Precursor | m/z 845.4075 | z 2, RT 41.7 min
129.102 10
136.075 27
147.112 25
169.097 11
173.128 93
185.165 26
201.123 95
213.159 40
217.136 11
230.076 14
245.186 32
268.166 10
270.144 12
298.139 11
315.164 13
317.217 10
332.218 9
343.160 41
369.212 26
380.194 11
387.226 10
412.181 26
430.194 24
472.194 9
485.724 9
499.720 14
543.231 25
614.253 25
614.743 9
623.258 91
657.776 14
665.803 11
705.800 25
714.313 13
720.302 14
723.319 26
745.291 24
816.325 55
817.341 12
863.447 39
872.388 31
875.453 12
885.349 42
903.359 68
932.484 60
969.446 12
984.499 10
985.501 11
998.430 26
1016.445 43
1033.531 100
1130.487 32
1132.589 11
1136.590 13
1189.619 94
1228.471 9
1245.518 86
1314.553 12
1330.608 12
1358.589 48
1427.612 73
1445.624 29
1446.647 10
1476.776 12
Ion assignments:
SL internal: 201.123
SL-CO internal: 173.128
b12 2+: 623.258
b12: 1245.518
b14-H2O: 1427.612
b9: 903.359
b8: 816.325
b13: 1358.589
b10: 1016.445
b9-H2O: 885.349
LND internal: 343.160
y2: 245.186
b11: 1130.487
b14: 1445.624
imm(Y): 136.075
b14 2+: 723.319
b10-H2O: 998.430
b5: 543.231
b12-H2O 2+: 614.253
SLND internal: 430.194
b7: 745.291
ND internal: 230.076
b10-H2O 2+: 499.720
b14-H2O 2+: 714.313
SLN internal: 315.164
a13: 1330.608
b12-NH3 2+: 614.743
y3: 332.218
b4: 472.194
Candidate peptides:
- GYNHASDASLNDISIL - 99%
Formula: C72H112N20O27; Monoisotopic mass: 1688.8006 Da; Precursor error: -0.1 ppm; Explained intensity: 59%; Backbone bonds with an ion: 10 of 15; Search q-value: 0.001; Protein match: Peptidase S1 domain-containing protein (NEZAVI_LOCUS10082, A0A9P0HFB8); Protein positions: 395-410; Taxon: Nezara viridula; Residues the ladder does not order: G1-H4, S6-D7

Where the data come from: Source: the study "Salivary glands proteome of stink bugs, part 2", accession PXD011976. The biological source of the sample is Nezara viridula. Experimental condition: material: salivary glands; sex and stage: mature female; extract: soluble protein extract, trypsin digest. The protease used was trypsin. Spectrometer: Q Exactive Plus.